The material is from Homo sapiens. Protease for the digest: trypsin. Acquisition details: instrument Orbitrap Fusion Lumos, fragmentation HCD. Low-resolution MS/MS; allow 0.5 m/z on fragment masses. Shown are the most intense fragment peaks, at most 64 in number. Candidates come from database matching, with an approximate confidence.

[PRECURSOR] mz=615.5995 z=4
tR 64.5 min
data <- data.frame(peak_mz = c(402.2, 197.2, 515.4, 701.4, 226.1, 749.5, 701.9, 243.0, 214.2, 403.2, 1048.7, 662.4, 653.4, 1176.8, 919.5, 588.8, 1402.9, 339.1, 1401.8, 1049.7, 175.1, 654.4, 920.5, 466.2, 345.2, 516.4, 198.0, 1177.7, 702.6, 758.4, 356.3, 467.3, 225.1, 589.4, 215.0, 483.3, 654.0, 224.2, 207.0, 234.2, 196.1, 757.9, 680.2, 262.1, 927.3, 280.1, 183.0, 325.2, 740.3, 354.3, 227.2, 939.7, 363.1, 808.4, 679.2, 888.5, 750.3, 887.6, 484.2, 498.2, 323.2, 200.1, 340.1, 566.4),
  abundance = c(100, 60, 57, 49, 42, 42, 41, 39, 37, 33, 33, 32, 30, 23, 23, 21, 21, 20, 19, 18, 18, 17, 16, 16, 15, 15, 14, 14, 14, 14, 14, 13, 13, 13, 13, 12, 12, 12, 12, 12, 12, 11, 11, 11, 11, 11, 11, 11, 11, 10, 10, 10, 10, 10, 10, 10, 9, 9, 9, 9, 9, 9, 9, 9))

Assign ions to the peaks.
175.1 is y1+; 214.2 is a2+; 224.2 is b2-H2O+; 225.1 is b2-NH3+; 345.2 is y3+; 356.3 is b3+; 402.2 is y4+; 403.2 is y4+ M+1; 466.2 is b4-H2O+; 515.4 is y5+; 516.4 is y5+ M+1; 588.8 is y11++; 662.4 is y6+; 701.4 is y13++; 740.3 is y20+++; 749.5 is y7+; 758.4 is y14++; 808.4 is y15++; 919.5 is y9+; 920.5 is y9+ M+1; 1048.7 is y10+; 1049.7 is y10+ M+1; 1176.8 is y11+; 1177.7 is y11+ M+1; 1401.8 is y13+

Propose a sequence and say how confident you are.
1. QLNQVNFTLPKKEGLSFLGGLR [near certain]

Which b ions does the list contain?
b3.